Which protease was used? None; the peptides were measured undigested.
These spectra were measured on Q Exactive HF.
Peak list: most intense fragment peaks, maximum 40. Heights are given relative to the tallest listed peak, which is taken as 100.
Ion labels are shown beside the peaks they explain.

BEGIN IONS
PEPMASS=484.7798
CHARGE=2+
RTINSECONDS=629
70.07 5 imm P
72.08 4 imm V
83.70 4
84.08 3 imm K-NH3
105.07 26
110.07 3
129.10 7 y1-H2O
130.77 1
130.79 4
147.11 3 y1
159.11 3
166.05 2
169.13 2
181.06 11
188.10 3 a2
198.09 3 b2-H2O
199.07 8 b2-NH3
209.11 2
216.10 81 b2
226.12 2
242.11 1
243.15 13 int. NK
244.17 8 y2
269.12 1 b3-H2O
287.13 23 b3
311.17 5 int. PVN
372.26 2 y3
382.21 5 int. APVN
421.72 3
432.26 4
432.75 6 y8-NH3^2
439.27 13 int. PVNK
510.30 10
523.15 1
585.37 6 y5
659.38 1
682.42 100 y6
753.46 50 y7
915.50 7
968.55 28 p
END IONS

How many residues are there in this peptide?
Its length is 9 residues.

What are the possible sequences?
SQAPVNKPK
ID confidence: high
Not ruled out: -

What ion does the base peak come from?
m/z 682.42 = y6; the last 6 residues (PVNKPK), charge 1+.

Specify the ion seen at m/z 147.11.
The signal at m/z 147.11 corresponds to y1, namely the last residue (K), charge 1+.

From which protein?
Bromodomain-containing protein 3 (BRD3, Q15059), residues 481 to 489.